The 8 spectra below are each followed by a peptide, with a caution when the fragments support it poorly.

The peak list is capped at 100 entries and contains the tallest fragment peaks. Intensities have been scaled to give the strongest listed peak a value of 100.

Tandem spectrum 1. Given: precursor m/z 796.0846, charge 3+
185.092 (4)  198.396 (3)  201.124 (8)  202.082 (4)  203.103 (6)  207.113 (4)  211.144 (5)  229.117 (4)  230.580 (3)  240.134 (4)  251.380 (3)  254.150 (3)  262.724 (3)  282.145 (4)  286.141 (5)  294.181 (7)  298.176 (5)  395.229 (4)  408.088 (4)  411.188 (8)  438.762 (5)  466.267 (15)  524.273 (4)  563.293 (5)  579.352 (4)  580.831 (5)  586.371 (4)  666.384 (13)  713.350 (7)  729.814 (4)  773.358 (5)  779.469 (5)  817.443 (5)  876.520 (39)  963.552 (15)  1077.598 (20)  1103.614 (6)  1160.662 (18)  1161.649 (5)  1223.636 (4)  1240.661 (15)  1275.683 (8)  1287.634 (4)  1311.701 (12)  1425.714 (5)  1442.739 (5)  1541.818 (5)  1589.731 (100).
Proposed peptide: GLDSTGTVIVMAYNSPLSIATFK selected as M+1 (prob. 99%)
Chemical formula: C107H173N25O34S | Calculated monoisotopic mass: 2384.2297 Da | Cleavages seen: 14 of 22 | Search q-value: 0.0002 | Precursor neutral mass: 2385.232 Da (M+1 peak)
Matched peaks:
* 185.09 = internal SP
* 201.12 = internal TV
* 202.08 = internal NS
* 211.14 = internal PL
* 229.12 = internal LD
* 286.14 = b3
* 294.18 = y2
* 298.18 = internal SPL
* 395.23 = y3
* 438.76 = y8++
* 466.27 = y4
* 579.35 = y5
* 666.38 = y6
* 713.35 = b8-H2O
* 779.47 = y7
* 876.52 = y8
* 963.55 = y9
* 1077.60 = y10
* 1223.64 = y11-NH3
* 1240.66 = y11
* 1311.70 = y12
* 1425.71 = y13-NH3
* 1442.74 = y13
* 1541.82 = y14

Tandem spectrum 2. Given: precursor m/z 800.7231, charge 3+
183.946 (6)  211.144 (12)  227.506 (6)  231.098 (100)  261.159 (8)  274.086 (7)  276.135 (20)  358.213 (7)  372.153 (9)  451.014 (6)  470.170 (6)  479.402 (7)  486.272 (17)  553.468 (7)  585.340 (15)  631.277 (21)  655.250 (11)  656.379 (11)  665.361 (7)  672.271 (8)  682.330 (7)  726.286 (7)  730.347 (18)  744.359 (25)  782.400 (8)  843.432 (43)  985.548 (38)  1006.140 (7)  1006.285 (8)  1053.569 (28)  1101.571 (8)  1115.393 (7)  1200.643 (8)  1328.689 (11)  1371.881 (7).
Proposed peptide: IGMAEEIVPLFQVAWNDAANPD (prob. 90%)
Chemical formula: C108H162N26O34S | Calculated monoisotopic mass: 2399.1467 Da | Cleavages seen: 7 of 21 | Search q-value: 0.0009 | Precursor neutral mass: 2399.147 Da
Matched peaks:
* 211.14 = internal PL
* 231.10 = y2
* 261.16 = internal LF
* 276.14 = internal FQ
* 358.21 = internal PLF
* 372.15 = internal NDAA
* 486.27 = internal PLFQ
* 585.34 = internal PLFQV
* 631.28 = b6
* 656.38 = internal PLFQVA
* 744.36 = b7
* 843.43 = b8
* 1053.57 = b10
* 1200.64 = b11
* 1328.69 = b12

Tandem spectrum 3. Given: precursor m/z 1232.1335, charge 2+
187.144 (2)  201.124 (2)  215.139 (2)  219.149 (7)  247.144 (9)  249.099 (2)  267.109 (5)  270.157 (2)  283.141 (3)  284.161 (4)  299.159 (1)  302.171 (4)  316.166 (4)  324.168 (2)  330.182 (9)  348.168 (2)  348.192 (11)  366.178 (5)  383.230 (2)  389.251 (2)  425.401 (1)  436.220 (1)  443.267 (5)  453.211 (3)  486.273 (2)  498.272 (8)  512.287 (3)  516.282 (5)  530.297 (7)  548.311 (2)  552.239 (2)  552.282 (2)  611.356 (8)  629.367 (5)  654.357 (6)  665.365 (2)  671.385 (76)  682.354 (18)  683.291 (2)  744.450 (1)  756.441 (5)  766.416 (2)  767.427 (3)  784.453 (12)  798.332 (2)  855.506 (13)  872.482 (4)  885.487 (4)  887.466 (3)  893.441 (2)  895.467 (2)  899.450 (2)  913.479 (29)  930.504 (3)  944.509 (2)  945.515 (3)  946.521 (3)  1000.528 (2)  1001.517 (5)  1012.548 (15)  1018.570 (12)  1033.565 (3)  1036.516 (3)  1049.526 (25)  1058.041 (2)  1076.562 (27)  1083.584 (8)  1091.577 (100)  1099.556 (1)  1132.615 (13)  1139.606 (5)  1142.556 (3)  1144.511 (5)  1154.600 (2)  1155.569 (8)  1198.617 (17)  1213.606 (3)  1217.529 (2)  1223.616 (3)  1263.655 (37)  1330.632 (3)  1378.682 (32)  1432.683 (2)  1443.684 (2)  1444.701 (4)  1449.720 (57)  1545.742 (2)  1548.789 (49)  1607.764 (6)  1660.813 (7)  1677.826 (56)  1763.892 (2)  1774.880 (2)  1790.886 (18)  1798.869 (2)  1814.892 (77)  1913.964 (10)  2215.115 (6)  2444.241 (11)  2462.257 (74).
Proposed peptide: FVTISVHEVADMNYAIPANTIR selected as M+2 (prob. 99%)
Chemical formula: C110H173N29O33S | Calculated monoisotopic mass: 2460.2471 Da | Cleavages seen: 13 of 21 | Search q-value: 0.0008 | Precursor neutral mass: 2462.252 Da (M+2 peak)
Matched peaks:
* 187.14 = internal TI-CO
* 201.12 = internal VT
* 215.14 = internal TI
* 219.15 = a2
* 247.14 = b2
* 249.10 = internal HE-H2O
* 267.11 = internal HE
* 283.14 = internal PAN
* 284.16 = internal TIS-H2O
* 302.17 = internal TIS
* 324.17 = internal SVH
* 330.18 = b3-H2O
* 348.17 = internal VHE-H2O
* 348.19 = b3
* 366.18 = internal VHE
* 389.25 = y3
* 443.27 = b4-H2O
* 453.21 = internal SVHE
* 486.27 = y4-NH3
* 530.30 = b5-H2O
* 548.31 = b5
* 629.37 = b6-H2O
* 654.36 = y6-NH3
* 671.39 = y6
* 855.51 = y8
* 885.49 = a8
* 895.47 = b8-H2O
* 913.48 = b8
* 1012.55 = b9
* 1018.57 = y9
* 1083.58 = b10
* 1099.56 = y20-NH3++
* 1132.62 = y10
* 1198.62 = b11
* 1263.66 = y11
* 1378.68 = y12
* 1432.68 = y13-NH3
* 1443.68 = b13
* 1449.72 = y13
* 1548.79 = y14
* 1660.81 = y15-NH3
* 1790.89 = b16
* 1814.89 = y16
* 1913.96 = y17
* 2215.12 = y20

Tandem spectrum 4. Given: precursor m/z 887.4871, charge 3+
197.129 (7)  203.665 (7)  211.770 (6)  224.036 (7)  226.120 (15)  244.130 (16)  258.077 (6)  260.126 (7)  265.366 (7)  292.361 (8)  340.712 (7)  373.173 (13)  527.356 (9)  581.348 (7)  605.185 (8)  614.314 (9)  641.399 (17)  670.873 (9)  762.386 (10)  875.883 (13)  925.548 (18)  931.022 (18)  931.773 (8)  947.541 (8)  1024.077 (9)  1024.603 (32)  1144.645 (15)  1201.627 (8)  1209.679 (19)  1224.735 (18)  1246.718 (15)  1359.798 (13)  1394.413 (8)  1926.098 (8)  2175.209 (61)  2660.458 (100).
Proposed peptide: DKEIQSVASETLISIVNAVNPVAIK plus a sodium ion in place of a proton (+21.982 Da), site not determined (prob. 40%)
Precursor neutral mass: 2659.439 Da
Matched peaks:
* 197.13 = internal PV
* 226.12 = b2-H2O
* 244.13 = b2
* 373.17 = b3
* 527.36 = y5
* 614.31 = b5
* 641.40 = y6
* 762.39 = b14++
* 925.55 = y9
* 931.02 = y18++
* 1024.08 = y20++
* 1144.65 = y22++
* 1224.74 = y12
* 2175.21 = y21
* 2660.46 = parent

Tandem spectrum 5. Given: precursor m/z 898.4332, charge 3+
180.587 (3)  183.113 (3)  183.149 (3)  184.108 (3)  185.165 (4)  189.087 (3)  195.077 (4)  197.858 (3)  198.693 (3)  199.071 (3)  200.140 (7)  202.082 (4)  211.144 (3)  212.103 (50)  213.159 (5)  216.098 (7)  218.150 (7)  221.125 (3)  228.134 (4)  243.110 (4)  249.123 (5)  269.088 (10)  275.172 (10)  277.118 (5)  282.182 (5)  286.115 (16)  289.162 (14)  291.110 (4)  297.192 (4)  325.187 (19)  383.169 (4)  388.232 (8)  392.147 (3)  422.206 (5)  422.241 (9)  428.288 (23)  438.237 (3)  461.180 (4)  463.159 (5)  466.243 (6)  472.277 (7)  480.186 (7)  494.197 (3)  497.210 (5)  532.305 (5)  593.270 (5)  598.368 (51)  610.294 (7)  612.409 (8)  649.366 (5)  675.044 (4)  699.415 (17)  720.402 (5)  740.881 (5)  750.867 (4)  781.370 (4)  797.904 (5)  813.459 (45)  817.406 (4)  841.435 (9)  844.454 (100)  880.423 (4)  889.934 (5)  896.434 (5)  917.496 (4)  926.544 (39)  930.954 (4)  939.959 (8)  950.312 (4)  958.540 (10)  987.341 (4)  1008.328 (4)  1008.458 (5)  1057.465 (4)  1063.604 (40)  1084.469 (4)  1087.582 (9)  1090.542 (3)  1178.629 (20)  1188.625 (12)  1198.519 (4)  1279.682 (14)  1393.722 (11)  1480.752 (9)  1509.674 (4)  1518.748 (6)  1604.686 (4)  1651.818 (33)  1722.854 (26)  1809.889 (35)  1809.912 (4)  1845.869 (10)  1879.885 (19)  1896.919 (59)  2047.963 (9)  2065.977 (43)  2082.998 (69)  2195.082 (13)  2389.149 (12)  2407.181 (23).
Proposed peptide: NGNPNIWSSAGNSNTDHLNTPIVNR selected as M+1 (prob. 99%)
Chemical formula: C112H174N38O40 | Calculated monoisotopic mass: 2691.2750 Da | Cleavages seen: 20 of 24 | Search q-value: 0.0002 | Precursor neutral mass: 2692.278 Da (M+1 peak)
Matched peaks:
* 183.15 = internal PI-CO
* 184.11 = internal NP-CO
* 185.17 = internal IV-CO
* 200.14 = internal NI-CO
* 202.08 = internal NS
* 211.14 = internal PI
* 212.10 = internal NP
* 213.16 = internal IV
* 216.10 = internal NT
* 228.13 = internal NI
* 243.11 = internal AGN
* 269.09 = b3-NH3
* 286.12 = b3
* 289.16 = y2
* 325.19 = internal PNI
* 383.17 = b4
* 388.23 = y3
* 466.24 = internal HLNT
* 480.19 = b5-NH3
* 497.21 = b5
* 532.31 = y9++
* 593.27 = b6-NH3
* 598.37 = y5
* 610.29 = b6
* 699.42 = y6
* 740.88 = y13++
* 797.90 = y14++
* 813.46 = y7
* 817.41 = y15-H2O++
* 896.43 = y17-H2O++
* 926.54 = y8
* 939.96 = y18-H2O++
* 1063.60 = y9
* 1178.63 = y10
* 1279.68 = y11
* 1393.72 = y12
* 1480.75 = y13
* 1651.82 = y15
* 1722.85 = y16
* 1809.89 = y17
* 1879.89 = y18-NH3
* 1896.92 = y18
* 2065.98 = y19-NH3
* 2083.00 = y19
* 2389.15 = y22-H2O
* 2407.18 = y22

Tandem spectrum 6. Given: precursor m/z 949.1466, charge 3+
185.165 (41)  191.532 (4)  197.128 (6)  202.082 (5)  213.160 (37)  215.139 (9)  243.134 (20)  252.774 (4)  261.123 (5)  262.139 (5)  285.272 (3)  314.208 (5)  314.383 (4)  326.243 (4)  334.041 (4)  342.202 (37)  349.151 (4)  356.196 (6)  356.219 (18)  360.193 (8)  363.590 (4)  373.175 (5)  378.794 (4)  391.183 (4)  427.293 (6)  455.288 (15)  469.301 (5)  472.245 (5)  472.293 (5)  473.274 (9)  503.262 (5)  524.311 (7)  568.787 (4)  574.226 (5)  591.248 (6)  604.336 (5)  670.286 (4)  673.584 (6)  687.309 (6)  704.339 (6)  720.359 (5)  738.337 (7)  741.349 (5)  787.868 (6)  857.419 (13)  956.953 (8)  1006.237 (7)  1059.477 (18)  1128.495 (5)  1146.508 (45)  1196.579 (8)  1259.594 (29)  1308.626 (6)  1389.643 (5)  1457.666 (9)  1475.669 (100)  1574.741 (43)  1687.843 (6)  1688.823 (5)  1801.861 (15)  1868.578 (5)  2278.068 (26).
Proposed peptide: VLELLSNFQNLVSEISSDHT[Dehydrated]FVEDK (prob. 35%); or VLELLSNFQNLVSEISSDHTFVE[Dehydrated]DK (prob. 30%); or VLELLSNFQNLVSEISSDHTFVED[Dehydrated]K (prob. 10%)
Positional isomers that this scan does not fully resolve.
Precursor neutral mass: 2844.418 Da
Matched peaks for the leading candidate:
* 185.17 = a2
* 202.08 = internal SN
* 213.16 = b2
* 215.14 = internal LE-CO
* 243.13 = internal LE
* 262.14 = y2
* 314.21 = a3
* 342.20 = b3
* 349.15 = internal SNF
* 356.20 = internal QNL
* 356.22 = internal LEL
* 373.18 = y3-H2O
* 391.18 = y3
* 427.29 = a4
* 455.29 = b4
* 469.30 = internal LELL
* 472.25 = y4-H2O
* 503.26 = internal FQNL
* 720.36 = y6
* 738.34 = y13++
* 787.87 = y14++
* 857.42 = y7
* 956.95 = y17-NH3++
* 1059.48 = y9
* 1128.50 = y10-H2O
* 1146.51 = y10
* 1259.59 = y11
* 1308.63 = y23-NH3++
* 1457.67 = y13-H2O
* 1475.67 = y13
* 1574.74 = y14
* 1801.86 = y16
* 2278.07 = y20

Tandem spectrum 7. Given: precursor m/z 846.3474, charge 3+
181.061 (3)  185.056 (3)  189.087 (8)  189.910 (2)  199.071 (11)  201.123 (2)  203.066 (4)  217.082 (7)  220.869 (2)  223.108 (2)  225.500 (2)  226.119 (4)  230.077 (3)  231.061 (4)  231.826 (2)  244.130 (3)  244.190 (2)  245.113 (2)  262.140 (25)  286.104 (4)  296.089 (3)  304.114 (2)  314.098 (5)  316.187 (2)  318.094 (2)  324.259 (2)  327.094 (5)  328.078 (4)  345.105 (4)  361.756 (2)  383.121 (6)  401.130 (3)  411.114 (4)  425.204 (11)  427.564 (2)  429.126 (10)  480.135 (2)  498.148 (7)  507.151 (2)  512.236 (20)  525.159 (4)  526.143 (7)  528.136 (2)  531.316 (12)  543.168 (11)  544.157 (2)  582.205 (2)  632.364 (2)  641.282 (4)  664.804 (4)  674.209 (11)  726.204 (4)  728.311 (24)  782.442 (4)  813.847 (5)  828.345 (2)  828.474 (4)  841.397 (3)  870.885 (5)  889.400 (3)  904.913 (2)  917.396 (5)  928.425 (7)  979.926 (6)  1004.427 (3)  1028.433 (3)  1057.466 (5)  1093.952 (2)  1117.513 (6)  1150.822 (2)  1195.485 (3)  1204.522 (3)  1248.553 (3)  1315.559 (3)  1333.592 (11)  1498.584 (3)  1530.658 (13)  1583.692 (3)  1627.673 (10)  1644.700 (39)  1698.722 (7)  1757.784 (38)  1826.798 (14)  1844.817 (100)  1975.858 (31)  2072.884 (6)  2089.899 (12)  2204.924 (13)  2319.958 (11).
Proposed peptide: ESDDNMSLNSDRDESISESYDK selected as M+1 (prob. 99%)
Chemical formula: C99H154N28O48S | Calculated monoisotopic mass: 2535.0191 Da | Cleavages seen: 17 of 21 | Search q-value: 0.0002 | Precursor neutral mass: 2536.020 Da (M+1 peak)
Matched peaks:
* 185.06 = internal SD-H2O
* 189.09 = a2
* 199.07 = b2-H2O
* 201.12 = internal SL
* 203.07 = internal SD
* 217.08 = b2
* 230.08 = internal DN
* 231.06 = internal DD
* 244.13 = y2-H2O
* 245.11 = y2-NH3
* 262.14 = y2
* 304.11 = a3
* 314.10 = b3-H2O
* 318.09 = internal SDD
* 345.11 = internal DDN
* 425.20 = y3
* 429.13 = b4-H2O
* 512.24 = y4
* 543.17 = b5-H2O
* 544.16 = b5-NH3
* 641.28 = y5
* 664.80 = y11++
* 674.21 = b6-H2O
* 728.31 = y6
* 813.85 = y14-H2O++
* 841.40 = y7
* 870.89 = y15-NH3++
* 928.43 = y8
* 979.93 = y17-NH3++
* 1057.47 = y9
* 1530.66 = y13
* 1627.67 = y14-NH3
* 1644.70 = y14
* 1757.78 = y15
* 1826.80 = y16-H2O
* 1844.82 = y16
* 1975.86 = y17
* 2072.88 = y18-NH3
* 2089.90 = y18
* 2204.92 = y19
* 2319.96 = y20

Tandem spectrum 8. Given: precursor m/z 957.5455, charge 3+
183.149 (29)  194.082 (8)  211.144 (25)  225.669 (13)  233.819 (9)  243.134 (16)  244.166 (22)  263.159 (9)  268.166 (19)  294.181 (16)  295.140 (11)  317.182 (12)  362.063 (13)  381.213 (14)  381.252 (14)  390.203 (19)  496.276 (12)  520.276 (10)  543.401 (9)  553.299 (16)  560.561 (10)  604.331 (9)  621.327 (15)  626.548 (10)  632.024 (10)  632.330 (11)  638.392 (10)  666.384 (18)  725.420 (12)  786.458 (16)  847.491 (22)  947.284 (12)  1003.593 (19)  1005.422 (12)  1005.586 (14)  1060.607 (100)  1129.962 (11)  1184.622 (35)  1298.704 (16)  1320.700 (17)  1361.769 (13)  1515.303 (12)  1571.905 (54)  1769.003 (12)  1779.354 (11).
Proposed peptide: IEFLEPVDLAGIPLTSLGGVIITFEPK selected as M+2 (prob. 90%)
Chemical formula: C136H218N28O39 | Calculated monoisotopic mass: 2867.5936 Da | Cleavages seen: 12 of 26 | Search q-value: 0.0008 | Precursor neutral mass: 2869.615 Da (M+2 peak)
Matched peaks:
* 183.15 = internal IP-CO
* 211.14 = internal IP
* 243.13 = b2
* 244.17 = y2
* 268.17 = internal GIP
* 381.25 = internal GIPL
* 390.20 = b3
* 496.28 = internal PVDLA
* 520.28 = y4
* 553.30 = internal PVDLAG
* 604.33 = a5
* 621.33 = y5
* 632.33 = b5
* 786.46 = y15++
* 847.49 = y7
* 1003.59 = y9
* 1060.61 = y10
* 1184.62 = b11
* 1361.77 = y13
* 1571.91 = y15

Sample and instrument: The material is from Saccharomyces cerevisiae. Strep-Tactin affinity pull-down eluates reduced (TCEP), alkylated (IAA), S-trap tryptic digestion, OASIS desalting; nano-LC C18 (50 cm) 90 min gradient, data-dependent HCD on Orbitrap Fusion Lumos. For digestion, trypsin was used. The measurements were made on Orbitrap Fusion Lumos. Charge deconvolution was applied to those fragments whose charge was readable.